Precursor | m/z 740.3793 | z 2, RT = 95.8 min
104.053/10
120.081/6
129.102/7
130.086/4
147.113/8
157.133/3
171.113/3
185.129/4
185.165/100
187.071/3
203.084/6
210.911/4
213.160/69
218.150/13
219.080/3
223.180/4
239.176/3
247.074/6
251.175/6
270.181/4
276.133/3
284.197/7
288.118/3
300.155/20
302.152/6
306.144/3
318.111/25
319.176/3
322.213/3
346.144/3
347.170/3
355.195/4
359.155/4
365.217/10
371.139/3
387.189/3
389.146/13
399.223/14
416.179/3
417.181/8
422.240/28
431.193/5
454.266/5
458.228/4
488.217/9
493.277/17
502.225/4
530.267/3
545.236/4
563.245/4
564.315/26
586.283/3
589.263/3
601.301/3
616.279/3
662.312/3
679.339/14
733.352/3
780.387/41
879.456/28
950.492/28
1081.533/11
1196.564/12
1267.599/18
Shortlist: {"VLADMAVTDAAGFAK": 0.99}
Mods: none | Mass error: +0.1 ppm | Explained intensity: 88% | Order not fixed by the main ion series: V1-L2
Explained peaks: 104.053 (imm. M), 120.081 (imm. F), 129.102 (y1-H2O), 130.086 (y1-NH3), 147.113 (y1), 157.133 (internal-LA-CO), 171.113 (internal-AV), 185.129 (internal-LA), 185.165 (a2), 187.071 (internal-AD), 203.084 (internal-MA), 213.160 (b2), 218.150 (y2), 219.080 (internal-DM-CO), 247.074 (internal-DM), 276.133 (internal-AGF), 284.197 (b3), 288.118 (internal-TDA), 300.155 (internal-LAD), 302.152 (internal-MAV), 318.111 (internal-ADM), 347.170 (internal-AAGF), 359.155 (internal-TDAA), 365.217 (y3), 387.189 (internal-AVTD), 389.146 (internal-ADMA), 399.223 (b4), 417.181 (internal-DMAV), 422.240 (y4), 431.193 (internal-LADM), 493.277 (y5), 530.267 (b5), 564.315 (y6), 601.301 (b6), 662.312 (y7-NH3), 679.339 (y7), 780.387 (y8), 879.456 (y9), 950.492 (y10), 1081.533 (y11), 1196.564 (y12), 1267.599 (y13)

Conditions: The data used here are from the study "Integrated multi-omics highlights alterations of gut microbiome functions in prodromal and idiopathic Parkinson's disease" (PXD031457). Proteins were digested with trypsin. Data acquired on Q Exactive HF.